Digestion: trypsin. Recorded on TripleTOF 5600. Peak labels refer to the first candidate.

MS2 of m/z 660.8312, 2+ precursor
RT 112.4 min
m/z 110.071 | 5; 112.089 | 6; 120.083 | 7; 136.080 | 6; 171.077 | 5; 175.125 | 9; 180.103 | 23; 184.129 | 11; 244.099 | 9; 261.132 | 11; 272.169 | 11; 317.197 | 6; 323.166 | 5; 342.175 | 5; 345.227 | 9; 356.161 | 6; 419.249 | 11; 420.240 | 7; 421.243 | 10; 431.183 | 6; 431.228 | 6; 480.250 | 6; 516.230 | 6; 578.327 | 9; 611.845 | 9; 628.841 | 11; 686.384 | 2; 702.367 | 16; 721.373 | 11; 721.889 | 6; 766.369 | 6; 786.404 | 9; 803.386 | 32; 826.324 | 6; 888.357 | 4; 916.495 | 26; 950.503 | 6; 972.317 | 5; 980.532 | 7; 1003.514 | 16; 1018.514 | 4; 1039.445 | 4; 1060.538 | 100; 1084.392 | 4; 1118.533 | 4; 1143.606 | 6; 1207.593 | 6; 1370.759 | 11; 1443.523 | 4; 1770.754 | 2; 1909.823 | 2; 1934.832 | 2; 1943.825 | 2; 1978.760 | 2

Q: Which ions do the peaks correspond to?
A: 112.089 is imm(R-17); 261.132 is b2; 345.227 is y3; 628.841 is precursor-64^2; 702.367 is y6; 803.386 is y7; 916.495 is y8; 1003.514 is y9; 1060.538 is y10; 1207.593 is y11

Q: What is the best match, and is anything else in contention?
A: LM(+15.99)GSLTNNEGLR - 99%

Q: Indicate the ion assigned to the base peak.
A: The ion y10 gives the peak at m/z 1060.538; it corresponds to the last 10 residues (GSLTNNEGLR), charge 1+.

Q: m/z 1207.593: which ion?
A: It is y11 at m/z 1207.593: the last 11 residues (MGSLTNNEGLR), charge 1+.

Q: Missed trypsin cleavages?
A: Missed cleavages: none.